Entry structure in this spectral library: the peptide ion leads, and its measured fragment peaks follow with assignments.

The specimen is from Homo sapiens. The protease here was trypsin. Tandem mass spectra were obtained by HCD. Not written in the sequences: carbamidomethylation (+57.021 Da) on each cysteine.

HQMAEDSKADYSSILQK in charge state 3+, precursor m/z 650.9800
136.076 88 imm Y
143.119 13
147.113 54 y(1)
155.094 38
173.129 38 SI-28 internal
175.120 63
183.150 10
195.077 10
201.124 69 SI internal
202.083 10
209.104 16
216.099 13
216.135 14 SK internal
229.119 12
235.121 14
239.115 13
240.136 34
242.151 15 LQ internal
248.114 13 b(2)-18
248.161 18
249.099 61 b(2)-17
249.124 27
251.103 11 YS internal
257.161 42 y(2)-18
258.109 12
258.145 69 y(2)-17
266.126 100 b(2)
270.112 11
272.171 11
275.172 18 y(2)
305.184 10
316.116 11 AED internal
316.151 13
344.185 12
379.157 17 b(3)-18
388.257 56 y(3)
397.163 12 b(3)
468.204 33 b(4)
487.216 18
499.724 15 b(9)^2+
526.734 11
588.371 11 y(5)
593.294 13
634.289 15
641.305 12
675.400 33 y(6)
712.274 79 b(6)
760.875 10
768.349 13
781.294 17 b(7)-18
799.308 17 b(7)
816.324 10
838.466 40 y(7)
843.409 14 y(15)^2+
879.415 13
886.370 10
899.441 12
931.460 13
943.424 33
953.504 34 y(8)
964.552 33
973.474 12
1024.538 64 y(9)
1093.640 45
How sure: high, 99%

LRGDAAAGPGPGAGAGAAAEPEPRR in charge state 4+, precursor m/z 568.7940
101.072 10 AG-28 internal
102.056 11 imm E
110.072 30
115.087 12
116.071 6
120.081 11
127.087 31 b(2)-17^2+
129.066 11 AG internal
129.103 65
130.087 9
136.076 17
147.113 11
155.082 44 GP internal
175.119 52 y(1)
186.088 6 GAG internal
212.103 18 GPG internal
214.640 9 y(3)^2+
226.119 17 AGP internal
229.130 6
253.166 7 b(2)-17
255.145 11
272.173 9
283.141 17 AGPG internal
309.156 7 GPGP internal
327.688 31 y(5)^2+
354.177 9 PGAGA internal
411.248 9 y(3)-17
424.723 23 b(10)-18^2+
428.274 33 y(3)
442.242 21 b(4)
469.577 24 y(15)^3+
480.256 7 PEPR internal
498.267 8
508.254 7
513.283 11 b(5)
527.276 26 y(10)^2+
528.267 9
556.325 13 a(6)
562.797 10 y(11)^2+
566.288 6
584.316 36 b(6)
591.306 51 y(12)^2+
620.303 8
626.823 24 y(13)^2+
627.344 32
637.345 20 b(7)-18
638.338 7
641.330 8
654.369 31 y(5)
655.340 89
684.383 25 a(8)
695.341 7
703.860 63 y(15)^2+
712.374 100 b(8)
732.371 47 y(16)^2+
753.351 7
766.379 7 y(6)-17
780.894 8 y(17)^2+
781.406 9
837.420 6 y(7)-17
838.448 20
866.450 41 b(10)
908.451 6
1036.509 6 y(10)-17
How sure: high, 98%

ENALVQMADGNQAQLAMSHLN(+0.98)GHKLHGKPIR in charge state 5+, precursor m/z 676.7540
101.072 41 imm Q
102.056 19 a(1)
104.054 52 imm M
110.072 24 imm H
120.082 23
129.067 17
137.118 29
159.093 24
175.091 20
200.105 21 QA internal
226.084 37 b(2)-18
228.136 39 VQ internal
242.151 17 QL internal
244.094 31 b(2)
269.126 22
297.122 77 b(3)-18
315.132 56 b(3)
382.211 64
410.206 100 b(4)-18
428.216 38 b(4)
509.275 45 b(5)-18
510.269 21
527.286 37 b(5)
528.303 25
570.379 26 y(5)
571.853 33 y(10)^2+
576.320 17
597.344 18
599.666 34 y(16)^3+
629.370 43 y(11)^2+
637.359 51 y(17)^3+
638.340 17
655.348 54 b(6)
674.047 19
674.373 66
680.046 32 y(18)^3+
685.910 21 y(12)^2+
703.726 58 y(19)^3+
707.445 26
709.869 22
710.120 24
715.881 19
716.127 19
740.737 28
768.381 18 b(7)-18
772.415 18
786.386 19 b(7)
797.952 26 y(14)^2+
798.457 32 y(14)^2+ iso1
803.433 23 y(22)^3+
836.108 25
841.775 33 y(23)^3+
859.781 18
863.475 30 y(15)^2+
863.975 34 y(15)^2+ iso1
865.791 29
895.009 17
898.997 40 y(16)^2+
955.542 31 y(17)^2+
967.590 23
968.578 17
1019.571 19 y(18)^2+
1055.090 22 y(19)^2+
1142.704 17 y(10)
How sure: high, 99%

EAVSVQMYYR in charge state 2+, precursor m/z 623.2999
113.107 1
120.081 2
127.086 1
129.102 7
136.076 3 imm Y
141.103 3
143.118 1
147.113 2
155.082 16
159.113 14 VS-28 internal
169.097 7 VS-18 internal
173.092 15 a(2)
173.128 10
175.119 17 y(1)
183.077 22 b(2)-18
187.108 13 VS internal
199.180 1
201.087 45 b(2)
201.124 2
214.119 1
226.155 2
228.135 2 VQ internal
254.150 19
268.166 3
272.242 1
274.188 2
281.076 1
282.145 18 b(3)-18
294.952 3
298.139 3
300.155 7 b(3)
315.165 6 SVQ internal
338.182 25 y(2)
341.182 3
351.166 36
369.177 34 b(4)-18
387.185 3 b(4)
422.240 9
438.839 3
440.251 2
450.234 22
468.245 8 b(5)-18
491.944 2
501.245 31 y(3)
502.256 12
526.301 2
531.293 2
596.302 2 b(6)-18
614.734 3
615.222 5
616.306 3
632.287 42 y(4)
727.346 6 b(7)-18
742.337 6
743.318 14 y(5)-17
745.350 7 b(7)
760.345 100 y(5)
809.041 2
859.410 34 y(6)
929.423 2 y(7)-17
946.445 82 y(7)
1045.515 21 y(8)
1046.497 14
1047.481 3
How sure: high, 99%